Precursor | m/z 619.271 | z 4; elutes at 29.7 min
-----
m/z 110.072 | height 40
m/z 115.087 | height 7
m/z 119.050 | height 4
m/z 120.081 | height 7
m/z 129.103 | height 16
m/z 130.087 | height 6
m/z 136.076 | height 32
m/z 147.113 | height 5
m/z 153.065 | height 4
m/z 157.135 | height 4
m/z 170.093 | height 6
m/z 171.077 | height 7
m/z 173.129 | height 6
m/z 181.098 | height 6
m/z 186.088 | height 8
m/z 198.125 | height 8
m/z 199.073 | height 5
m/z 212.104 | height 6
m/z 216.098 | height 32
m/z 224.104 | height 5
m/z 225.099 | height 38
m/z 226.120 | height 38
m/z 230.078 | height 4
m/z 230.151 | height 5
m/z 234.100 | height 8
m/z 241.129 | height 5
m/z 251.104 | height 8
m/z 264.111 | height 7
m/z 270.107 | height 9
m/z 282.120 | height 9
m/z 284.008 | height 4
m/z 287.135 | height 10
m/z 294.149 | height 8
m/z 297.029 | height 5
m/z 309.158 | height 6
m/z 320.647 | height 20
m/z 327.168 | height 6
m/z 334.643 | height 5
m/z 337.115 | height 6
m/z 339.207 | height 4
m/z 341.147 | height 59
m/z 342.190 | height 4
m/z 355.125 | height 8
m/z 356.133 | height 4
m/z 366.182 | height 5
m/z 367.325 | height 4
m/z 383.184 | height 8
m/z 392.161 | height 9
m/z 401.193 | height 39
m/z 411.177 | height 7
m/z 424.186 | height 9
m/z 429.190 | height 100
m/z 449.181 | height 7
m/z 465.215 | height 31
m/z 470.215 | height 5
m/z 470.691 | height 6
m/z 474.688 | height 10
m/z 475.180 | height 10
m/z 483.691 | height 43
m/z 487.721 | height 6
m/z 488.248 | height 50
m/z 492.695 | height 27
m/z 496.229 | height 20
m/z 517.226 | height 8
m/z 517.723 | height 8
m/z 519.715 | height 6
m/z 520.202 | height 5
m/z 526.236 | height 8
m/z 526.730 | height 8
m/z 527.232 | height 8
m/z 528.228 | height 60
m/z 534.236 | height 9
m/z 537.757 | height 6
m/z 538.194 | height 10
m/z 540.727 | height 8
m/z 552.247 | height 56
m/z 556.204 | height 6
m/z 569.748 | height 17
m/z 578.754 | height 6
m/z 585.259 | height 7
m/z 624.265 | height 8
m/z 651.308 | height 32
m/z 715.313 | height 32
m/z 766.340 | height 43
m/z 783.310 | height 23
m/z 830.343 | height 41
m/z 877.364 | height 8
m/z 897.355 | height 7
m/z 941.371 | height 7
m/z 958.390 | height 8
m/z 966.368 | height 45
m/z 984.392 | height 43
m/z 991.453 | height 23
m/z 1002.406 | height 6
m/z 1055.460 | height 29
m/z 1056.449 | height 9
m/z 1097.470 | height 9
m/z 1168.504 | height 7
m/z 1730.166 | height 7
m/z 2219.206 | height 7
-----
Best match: HSGFSTSDNSIANTPQDYSGNM[Oxidation]K (firm, 99%)
Molecular formula: C101H152N30O41S | Calculated mass: 2473.0452 Da | Protein's organism: Homo sapiens | Neutral mass: 2473.055 Da
Annotated peaks: H immonium (110.072) | F immonium (120.081) | y1-H2O (129.103) | y1-NH3 (130.087) | Y immonium (136.076) | y1 (147.113) | b2 (225.099) | y2-CH4SO (230.151) | b3-H2O (264.111) | b3 (282.120) | int(ANT) (287.135) | y2 (294.149) | int(TPQ-H2O) (309.158) | int(TPQ) (327.168) | int(PQD) (341.147) | a4 (401.193) | b4-H2O (411.177) | b4 (429.190) | y4 (465.215) | y8-H2O++ (470.691) | y5-CH4SO (488.248) | y9-CH4SO++ (496.229) | y9-NH3++ (519.715) | y9++ (528.228) | y5-H2O (534.236) | y5 (552.247) | y10-H2O++ (569.748) | y10++ (578.754) | y6-CH4SO (651.308) | y6 (715.313) | y7-CH4SO (766.340) | y7 (830.343) | y16-NH3++ (877.364) | y8-NH3 (941.371) | y8 (958.390) | y9-CH4SO (991.453) | b10-H2O (1002.406) | y9 (1055.460)

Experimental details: Biological source: Homo sapiens. Proteins were digested with trypsin. The experiment used HCD for fragmentation.